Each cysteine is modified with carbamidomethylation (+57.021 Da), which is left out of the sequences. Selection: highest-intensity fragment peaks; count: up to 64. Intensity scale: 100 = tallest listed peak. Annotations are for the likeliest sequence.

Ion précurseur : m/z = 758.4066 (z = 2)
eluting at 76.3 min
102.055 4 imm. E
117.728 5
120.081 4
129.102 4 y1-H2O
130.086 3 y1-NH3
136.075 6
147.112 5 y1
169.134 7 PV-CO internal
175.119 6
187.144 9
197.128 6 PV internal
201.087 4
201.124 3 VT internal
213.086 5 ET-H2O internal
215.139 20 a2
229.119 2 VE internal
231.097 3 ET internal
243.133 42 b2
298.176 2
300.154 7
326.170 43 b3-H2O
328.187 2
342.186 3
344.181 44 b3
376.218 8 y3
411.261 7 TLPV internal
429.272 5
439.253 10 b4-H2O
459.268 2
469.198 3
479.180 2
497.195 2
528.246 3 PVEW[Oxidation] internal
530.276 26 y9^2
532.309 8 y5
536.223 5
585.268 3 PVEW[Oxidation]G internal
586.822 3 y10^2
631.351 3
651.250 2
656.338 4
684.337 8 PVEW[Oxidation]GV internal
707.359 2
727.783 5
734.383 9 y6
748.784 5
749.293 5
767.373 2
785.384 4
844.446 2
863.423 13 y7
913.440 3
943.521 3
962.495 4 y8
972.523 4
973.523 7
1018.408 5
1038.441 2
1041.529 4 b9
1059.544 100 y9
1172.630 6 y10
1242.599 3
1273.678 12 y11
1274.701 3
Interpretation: IETLPVEW[Oxidation]GVTQK - good, 90%
Modifications: oxidation on W8 | Calculated mass: 1514.7981 Da | Precursor mass error: +0.4 ppm | Explained intensity: 75% | Measured neutral mass: 1514.799 Da | Order not fixed by the main ion series: I1-E2, T11-Q12

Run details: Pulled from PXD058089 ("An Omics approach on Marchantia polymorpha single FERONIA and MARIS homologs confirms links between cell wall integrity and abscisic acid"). Organism: Marchantia polymorpha. The sample: run type: fraction series; material: thallus with rhizoids; pooled conditions: Tak-1, Tak-2, Mpfer-1, Mpmri-1; extract: strong cation exchange fractionation; fraction: SCX fraction 5. Proteolysis: trypsin. Setup: Q Exactive Plus, HCD.